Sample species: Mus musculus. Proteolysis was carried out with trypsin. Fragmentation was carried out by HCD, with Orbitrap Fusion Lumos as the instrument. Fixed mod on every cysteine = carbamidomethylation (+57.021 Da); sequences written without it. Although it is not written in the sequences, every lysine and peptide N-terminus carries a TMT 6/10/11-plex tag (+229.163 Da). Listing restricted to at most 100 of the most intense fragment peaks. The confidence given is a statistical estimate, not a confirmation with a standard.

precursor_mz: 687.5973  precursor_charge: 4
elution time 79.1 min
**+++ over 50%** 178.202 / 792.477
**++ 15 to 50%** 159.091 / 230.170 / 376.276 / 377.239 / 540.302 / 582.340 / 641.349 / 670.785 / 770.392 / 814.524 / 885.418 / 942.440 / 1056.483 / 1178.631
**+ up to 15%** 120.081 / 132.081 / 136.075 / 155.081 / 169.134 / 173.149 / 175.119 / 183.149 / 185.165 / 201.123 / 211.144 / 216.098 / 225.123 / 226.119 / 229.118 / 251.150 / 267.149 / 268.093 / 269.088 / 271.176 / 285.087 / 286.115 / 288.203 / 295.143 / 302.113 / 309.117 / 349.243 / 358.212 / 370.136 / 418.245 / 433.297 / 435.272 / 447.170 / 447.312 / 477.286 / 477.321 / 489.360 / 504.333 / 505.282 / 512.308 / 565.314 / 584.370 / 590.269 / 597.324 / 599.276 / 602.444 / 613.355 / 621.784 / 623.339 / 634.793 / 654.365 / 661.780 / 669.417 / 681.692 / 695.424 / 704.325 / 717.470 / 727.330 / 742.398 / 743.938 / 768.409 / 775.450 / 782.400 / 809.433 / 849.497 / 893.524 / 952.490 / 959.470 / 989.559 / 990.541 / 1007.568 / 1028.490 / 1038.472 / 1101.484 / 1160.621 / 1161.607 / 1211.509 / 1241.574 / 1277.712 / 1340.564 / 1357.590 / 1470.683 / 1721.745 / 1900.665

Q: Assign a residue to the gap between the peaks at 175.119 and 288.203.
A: The gap amounts to 113.084; the matching residue is leucine or isoleucine (L/I) at residue mass 113.084.

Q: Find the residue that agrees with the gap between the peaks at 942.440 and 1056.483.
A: It works out to 114.043, which fits asparagine (N) (residue mass 114.043).

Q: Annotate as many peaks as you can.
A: 175.119 y(1); 288.203 y(2); 435.272 y(3); 582.340 y(4); 695.424 y(5); 792.477 y(6); 893.524 y(7); 1007.568 y(8); 1178.631 y(10); 377.239 b(1); 540.302 b(2); 641.349 b(3); 770.392 b(4); 885.418 b(5); 942.440 b(6); 1056.483 b(7); 1357.590 b(9); 1470.683 b(10); 271.176 y(2)-NH3; 418.245 y(3)-NH3; 565.314 y(4)-NH3; 775.450 y(6)-NH3; 989.559 y(8)-H2O; 990.541 y(8)-NH3; 1160.621 y(10)-H2O; 1161.607 y(10)-NH3; 623.339 b(3)-H2O; 1038.472 b(7)-H2O; 1340.564 b(9)-NH3; 349.243 a(1); 512.308 a(2); 613.355 a(3); 742.398 a(4); 1028.490 a(7); 183.149 internal-PI-CO; 201.123 internal-DL-CO; 211.144 internal-PI; 216.098 internal-NT; 229.118 internal-DL; 267.149 internal-FF-CO; 286.115 internal-GNN; 295.143 internal-FF; 302.113 internal-WD; 358.212 internal-PIF; 505.282 internal-PIFF; 120.081 imm F; 136.075 imm Y; 159.091 imm W; 230.170 tag ion

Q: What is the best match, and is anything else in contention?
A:
- FYTEDGNWDLVGNNTPIFFIR, probability 0.99

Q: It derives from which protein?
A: Catalase (Cat, P24270), residues 136 to 156 (shared; other genes: 1).

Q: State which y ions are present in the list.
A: y1, y2, y3, y4, y5, y6, y7, y8 and y10.

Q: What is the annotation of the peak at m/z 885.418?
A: m/z 885.418 is assigned as b(5), that is, the first 5 residues (FYTED), charge 1+.

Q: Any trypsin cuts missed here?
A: The peptide contains none.